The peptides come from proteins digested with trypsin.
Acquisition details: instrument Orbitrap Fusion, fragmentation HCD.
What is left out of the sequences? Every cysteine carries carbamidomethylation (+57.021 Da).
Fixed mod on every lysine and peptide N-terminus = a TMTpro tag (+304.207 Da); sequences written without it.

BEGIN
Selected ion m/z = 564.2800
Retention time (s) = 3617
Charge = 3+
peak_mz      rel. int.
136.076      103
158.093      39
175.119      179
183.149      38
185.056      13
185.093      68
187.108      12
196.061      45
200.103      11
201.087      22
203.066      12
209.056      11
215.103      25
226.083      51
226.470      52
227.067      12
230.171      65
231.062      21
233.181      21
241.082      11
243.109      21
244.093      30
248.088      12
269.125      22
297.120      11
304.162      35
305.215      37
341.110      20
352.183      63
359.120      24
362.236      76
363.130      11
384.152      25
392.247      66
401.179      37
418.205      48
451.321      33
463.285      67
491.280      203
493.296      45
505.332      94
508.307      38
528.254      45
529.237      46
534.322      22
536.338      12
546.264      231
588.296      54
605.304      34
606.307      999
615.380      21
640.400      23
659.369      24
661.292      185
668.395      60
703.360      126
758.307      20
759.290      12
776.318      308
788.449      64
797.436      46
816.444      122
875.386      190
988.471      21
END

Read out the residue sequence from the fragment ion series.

Converting the precursor at m/z 564.2800 (3+) to neutral mass gives 1689.818 Da.

Take water plus a proton (19.018) as the start and read the y series from the C-terminus:
y1 175.119: +156.101 = R
y2 304.162: +129.043 = E
y3 418.205: +114.043 = N
y4 546.264: +128.059 = Q
y5 661.292: +115.028 = D
y6 776.318: +115.026 = D
y7 875.386: +99.068 = V
y8 988.471: +113.085 = L/I
Last y ion to whole peptide (MH+): 702.35 = an unresolved gap

b series read N-terminus first; origin at a proton (1.007):
b1 362.236: +361.229 = G with the terminal +304.21
b2 491.280: +129.044 = E
b3 606.307: +115.027 = D
b4 703.360: +97.053 = P
b5 816.444: +113.084 = L/I

matched_peptide = GEDPLVDDQNER; calculated_mass = 1689.813 Da. The ladders do not distinguish L from I.

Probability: 99%
Ion assignments: {"b3": 606.307, "y6": 776.318, "y4": 546.264, "b2": 491.280, "y7": 875.386, "y5": 661.292, "y1": 175.119, "b4": 703.360, "b5": 816.444, "b1": 362.236, "a2": 463.285, "a5": 788.449, "b3-H2O": 588.296, "y3": 418.205, "y4-NH3": 529.237, "y4-H2O": 528.254, "y1-NH3": 158.093, "y3-NH3": 401.179, "cleaved tag": 305.215, "y2": 304.162, "int(DQ)": 244.093, "int(VD)": 215.103, "int(DDQ)": 359.120, "int(DD)": 231.062, "y8": 988.471, "int(QN)": 243.109, "y6-H2O": 758.307, "y6-NH3": 759.290, "int(VD-CO)": 187.108, "int(DD-CO)": 203.066}